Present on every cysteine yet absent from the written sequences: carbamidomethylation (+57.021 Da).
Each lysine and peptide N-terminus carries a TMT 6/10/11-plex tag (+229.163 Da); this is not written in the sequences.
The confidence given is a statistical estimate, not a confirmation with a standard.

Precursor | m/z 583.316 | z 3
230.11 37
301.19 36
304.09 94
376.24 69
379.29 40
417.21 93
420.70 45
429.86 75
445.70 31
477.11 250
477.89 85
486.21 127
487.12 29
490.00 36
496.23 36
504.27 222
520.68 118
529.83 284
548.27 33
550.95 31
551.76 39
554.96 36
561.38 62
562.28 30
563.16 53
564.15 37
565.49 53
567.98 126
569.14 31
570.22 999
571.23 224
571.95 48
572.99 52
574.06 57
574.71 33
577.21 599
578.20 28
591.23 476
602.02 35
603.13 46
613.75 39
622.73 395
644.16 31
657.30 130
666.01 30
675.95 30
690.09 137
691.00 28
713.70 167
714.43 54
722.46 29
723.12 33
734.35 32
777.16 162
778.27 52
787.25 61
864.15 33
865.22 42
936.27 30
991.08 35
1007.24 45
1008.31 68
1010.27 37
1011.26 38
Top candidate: NENVATLSVSSLER (99%)
Modifications: only the fixed ones; Molecular formula: C70[13C]4H127N20[15N]O27; Calculated monoisotopic mass: 1746.9315 Da; Intensity explained: 59%; Protein match: Adhesion G protein-coupled receptor B1 (Adgrb1, Q3UHD1); Taxon: Mus musculus; Observed mass: 1746.926 Da; Order taken from the database: N1-A5, L7-S8, E13-R14
Fragment ions:
y2+ +ER: 304.09
y3+ +L: 417.21
y4+ +S: 504.27
y5+ +S: 591.23
y8++ +LSV: 445.70
y9++ +T: 496.23
b8++: 529.83
b10++ +VS: 622.73
b7-H2O++: 477.11
b8-H2O++: 520.68
b11-H2O++: 657.30
b7++ or y4-H2O+: 486.21
b9-H2O++ or b3-NH3+: 570.22
prec-H2O+++: 577.21

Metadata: Sample: Mus musculus. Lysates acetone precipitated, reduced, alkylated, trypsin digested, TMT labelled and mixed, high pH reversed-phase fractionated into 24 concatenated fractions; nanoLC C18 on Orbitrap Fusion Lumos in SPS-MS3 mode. Digested with trypsin. Peptides were fragmented with CID. Fragment masses are of low resolution, good to about 0.5 m/z.